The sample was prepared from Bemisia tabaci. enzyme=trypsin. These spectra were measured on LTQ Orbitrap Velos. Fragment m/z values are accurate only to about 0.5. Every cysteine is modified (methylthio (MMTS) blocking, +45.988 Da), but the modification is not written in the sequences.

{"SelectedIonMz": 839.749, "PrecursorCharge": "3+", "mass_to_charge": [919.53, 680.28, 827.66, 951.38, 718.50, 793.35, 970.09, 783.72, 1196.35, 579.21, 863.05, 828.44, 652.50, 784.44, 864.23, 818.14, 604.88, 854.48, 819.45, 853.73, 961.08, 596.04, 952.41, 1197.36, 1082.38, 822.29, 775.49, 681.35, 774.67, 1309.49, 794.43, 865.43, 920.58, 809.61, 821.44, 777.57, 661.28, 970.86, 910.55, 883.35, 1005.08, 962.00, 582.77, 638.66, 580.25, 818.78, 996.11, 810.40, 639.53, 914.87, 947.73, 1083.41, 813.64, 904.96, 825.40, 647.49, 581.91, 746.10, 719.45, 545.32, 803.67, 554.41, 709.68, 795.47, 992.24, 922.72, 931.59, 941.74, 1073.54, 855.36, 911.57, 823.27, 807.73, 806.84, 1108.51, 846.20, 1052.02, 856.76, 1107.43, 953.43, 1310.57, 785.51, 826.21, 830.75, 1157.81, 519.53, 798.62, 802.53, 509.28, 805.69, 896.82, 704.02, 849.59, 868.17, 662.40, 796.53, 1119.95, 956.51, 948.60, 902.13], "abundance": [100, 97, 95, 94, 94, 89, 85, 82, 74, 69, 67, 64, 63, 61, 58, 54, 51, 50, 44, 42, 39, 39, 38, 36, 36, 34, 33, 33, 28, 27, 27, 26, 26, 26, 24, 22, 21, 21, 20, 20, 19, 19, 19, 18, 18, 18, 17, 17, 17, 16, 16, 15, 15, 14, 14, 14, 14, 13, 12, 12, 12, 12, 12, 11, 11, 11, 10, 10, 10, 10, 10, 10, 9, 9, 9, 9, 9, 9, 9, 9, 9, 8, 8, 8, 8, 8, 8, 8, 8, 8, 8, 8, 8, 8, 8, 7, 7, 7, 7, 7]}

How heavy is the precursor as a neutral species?
Neutral mass = 3 × (m/z − 1.00728) = 2516.225 Da.

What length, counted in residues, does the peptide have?
Its length is 23 residues.

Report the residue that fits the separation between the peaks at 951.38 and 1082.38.
That is a gap of 131.00, so it matches methionine (M) (residue mass 131.04).

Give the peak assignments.
y5 = 579.21, y6 = 680.28, y7 = 793.35, y9 = 951.38, y10 = 1082.38, y11 = 1196.35, y12 = 1309.49, y15^2+ = 818.14, y17^2+ = 931.59, y18^2+ = 1005.08, y19^2+ = 1073.54, b5 = 509.28, b8 = 883.35, b10 = 1107.43, b10^2+ = 554.41, b11^2+ = 604.88, b12^2+ = 661.28, b13^2+ = 718.50, b14^2+ = 783.72, b15^2+ = 827.66, b16^2+ = 863.05, b17^2+ = 919.53, b18^2+ = 970.09, y5 isotope = 580.25, y6 isotope = 681.35, y7 isotope = 794.43, y9 isotope = 952.41, y10 isotope = 1083.41, y11 isotope = 1197.36, y12 isotope = 1310.57

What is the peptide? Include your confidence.
GLSNHFQVSHTINMSAITPSGYR
Posterior probability: 99%
Alternative assignments: none

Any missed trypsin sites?
There are none.

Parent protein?
Uncharacterized protein (BEMITA_LOCUS14279, A0A9P0AP91), residues 72 to 94.